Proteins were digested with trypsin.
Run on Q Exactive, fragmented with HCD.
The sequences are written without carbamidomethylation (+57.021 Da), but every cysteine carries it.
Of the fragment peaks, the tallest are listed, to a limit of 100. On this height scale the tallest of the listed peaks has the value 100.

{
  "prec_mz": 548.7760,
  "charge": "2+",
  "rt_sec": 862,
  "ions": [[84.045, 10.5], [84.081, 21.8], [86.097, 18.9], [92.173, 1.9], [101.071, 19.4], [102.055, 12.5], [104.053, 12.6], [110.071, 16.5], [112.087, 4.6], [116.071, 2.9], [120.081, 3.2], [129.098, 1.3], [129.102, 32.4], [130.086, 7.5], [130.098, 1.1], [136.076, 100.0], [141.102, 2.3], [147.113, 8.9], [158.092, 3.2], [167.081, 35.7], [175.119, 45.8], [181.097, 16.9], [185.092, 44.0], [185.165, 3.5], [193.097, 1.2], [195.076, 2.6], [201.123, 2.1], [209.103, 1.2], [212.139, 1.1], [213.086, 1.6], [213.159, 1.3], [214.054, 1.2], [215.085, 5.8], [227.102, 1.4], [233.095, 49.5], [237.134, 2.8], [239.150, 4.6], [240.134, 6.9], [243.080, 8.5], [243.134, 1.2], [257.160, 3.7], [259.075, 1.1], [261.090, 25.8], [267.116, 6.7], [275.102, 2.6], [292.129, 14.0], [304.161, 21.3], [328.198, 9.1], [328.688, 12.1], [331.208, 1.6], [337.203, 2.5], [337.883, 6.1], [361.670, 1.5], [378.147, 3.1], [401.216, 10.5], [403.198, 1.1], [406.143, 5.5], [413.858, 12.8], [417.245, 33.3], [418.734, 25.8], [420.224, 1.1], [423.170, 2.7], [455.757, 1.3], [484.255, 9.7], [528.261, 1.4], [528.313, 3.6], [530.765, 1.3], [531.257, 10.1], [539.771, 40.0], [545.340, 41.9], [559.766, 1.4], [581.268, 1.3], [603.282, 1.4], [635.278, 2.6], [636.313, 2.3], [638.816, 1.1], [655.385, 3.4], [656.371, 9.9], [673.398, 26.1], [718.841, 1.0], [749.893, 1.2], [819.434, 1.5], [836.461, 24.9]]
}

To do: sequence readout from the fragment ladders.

Since the precursor at m/z 548.7760 has charge 2+, its neutral mass is 1095.537 Da.

The y series goes from the C-terminus, and its starting value is water plus a proton (19.018):
y1 175.119: +156.101 = R
y2 304.161: +129.042 = E
y3 417.245: +113.084 = L/I
y4 545.340: +128.095 = K
y5 673.398: +128.058 = Q
y6 836.461: +163.063 = Y
What remains between the final y ion and the whole peptide (MH+)? 260.08 = possibly E + M (order not shown)

These steps get as far as {260.08}YQKLER, leaving the gaps open. Mass does not tell L from I, so L stands for either.

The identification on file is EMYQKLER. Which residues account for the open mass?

260.08 = EM (calculated 260.083)
Calculated mass 1095.538 Da; observed 1095.537 Da.

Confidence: firm
Fragment ions: 175.119: y_1 | 304.161: y_2 | 417.245: y_3 | 545.340: y_4 | 673.398: y_5 | 337.203: y_5++ | 836.461: y_6 | 418.734: y_6++ | 484.255: y_7++ | 261.090: b_2 | 158.092: y_1-NH3 | 528.313: y_4-NH3 | 655.385: y_5-H2O | 656.371: y_5-NH3 | 328.198: y_5-H2O++ | 328.688: y_5-NH3++ | 819.434: y_6-NH3 | 243.080: b_2-H2O | 406.143: b_3-H2O | 102.055: a_1 | 233.095: a_2 | 539.771: prec-H2O++ | 243.134: internal-LE | 257.160: internal-QK | 292.129: internal-YQ | 420.224: internal-YQK | 423.170: internal-MYQ | 84.045: imm E-H2O | 84.081: imm K-NH3 | 86.097: imm L/I | 101.071: imm Q | 104.053: imm M | 112.087: imm R-NH3 | 136.076: imm Y